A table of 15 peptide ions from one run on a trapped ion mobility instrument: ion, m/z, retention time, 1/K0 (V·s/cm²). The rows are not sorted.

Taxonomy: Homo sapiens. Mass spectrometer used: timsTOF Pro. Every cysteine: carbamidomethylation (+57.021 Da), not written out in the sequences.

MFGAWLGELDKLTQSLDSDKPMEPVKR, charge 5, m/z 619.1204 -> 1/K0 0.918, RT 52.7 min
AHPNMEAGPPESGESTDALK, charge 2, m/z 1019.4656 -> 1/K0 1.159, RT 22.2 min
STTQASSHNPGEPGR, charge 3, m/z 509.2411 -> 1/K0 0.802, RT 7.7 min
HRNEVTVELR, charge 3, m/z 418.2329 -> 1/K0 0.761, RT 15.7 min
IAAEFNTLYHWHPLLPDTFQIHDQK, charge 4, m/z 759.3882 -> 1/K0 1.016, RT 45.3 min
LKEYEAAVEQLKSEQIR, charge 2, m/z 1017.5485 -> 1/K0 1.200, RT 30.8 min
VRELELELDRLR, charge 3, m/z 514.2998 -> 1/K0 0.823, RT 32.4 min
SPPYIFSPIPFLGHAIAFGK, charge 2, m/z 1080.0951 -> 1/K0 1.255, RT 57.1 min
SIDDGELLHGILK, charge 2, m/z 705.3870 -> 1/K0 1.037, RT 39.9 min
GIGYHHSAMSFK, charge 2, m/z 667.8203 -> 1/K0 1.019, RT 18.1 min
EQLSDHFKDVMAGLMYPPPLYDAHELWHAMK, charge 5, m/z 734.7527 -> 1/K0 1.026, RT 53.3 min
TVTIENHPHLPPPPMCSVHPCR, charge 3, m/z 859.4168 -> 1/K0 0.966, RT 27.1 min
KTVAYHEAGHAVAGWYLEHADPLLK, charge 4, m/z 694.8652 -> 1/K0 0.999, RT 35.0 min
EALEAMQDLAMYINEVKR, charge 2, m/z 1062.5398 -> 1/K0 1.309, RT 50.5 min
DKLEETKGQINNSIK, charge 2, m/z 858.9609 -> 1/K0 1.069, RT 19.6 min